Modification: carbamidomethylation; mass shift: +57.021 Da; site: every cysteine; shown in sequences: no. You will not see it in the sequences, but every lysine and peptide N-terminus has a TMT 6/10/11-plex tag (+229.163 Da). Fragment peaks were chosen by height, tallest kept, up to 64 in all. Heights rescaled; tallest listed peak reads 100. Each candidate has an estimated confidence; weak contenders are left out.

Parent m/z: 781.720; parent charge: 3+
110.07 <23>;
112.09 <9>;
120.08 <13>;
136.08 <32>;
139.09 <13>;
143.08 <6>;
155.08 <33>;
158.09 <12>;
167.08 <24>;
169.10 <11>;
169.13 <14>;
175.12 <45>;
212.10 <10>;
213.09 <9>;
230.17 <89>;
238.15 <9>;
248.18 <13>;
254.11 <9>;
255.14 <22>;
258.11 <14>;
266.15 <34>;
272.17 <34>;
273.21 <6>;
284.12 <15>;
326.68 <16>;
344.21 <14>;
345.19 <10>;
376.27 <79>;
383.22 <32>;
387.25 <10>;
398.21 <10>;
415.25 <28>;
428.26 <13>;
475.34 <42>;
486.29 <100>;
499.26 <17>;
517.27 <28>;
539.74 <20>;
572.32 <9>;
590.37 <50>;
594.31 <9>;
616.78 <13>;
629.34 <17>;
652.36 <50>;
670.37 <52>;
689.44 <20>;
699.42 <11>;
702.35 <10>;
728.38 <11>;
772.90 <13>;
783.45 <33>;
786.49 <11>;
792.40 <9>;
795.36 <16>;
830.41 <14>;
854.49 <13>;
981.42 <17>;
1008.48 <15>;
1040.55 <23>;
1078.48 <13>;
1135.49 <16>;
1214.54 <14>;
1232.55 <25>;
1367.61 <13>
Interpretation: not identified
Neutral mass: 2342.138 Da

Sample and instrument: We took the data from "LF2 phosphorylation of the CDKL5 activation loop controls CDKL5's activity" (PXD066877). In terms of species, the sample is from Chlamydomonas reinhardtii. Conditions of this sample: method: TMT 6-plex, Q Exactive Plus. Protease for the digest: trypsin. The data were collected using HCD fragmentation.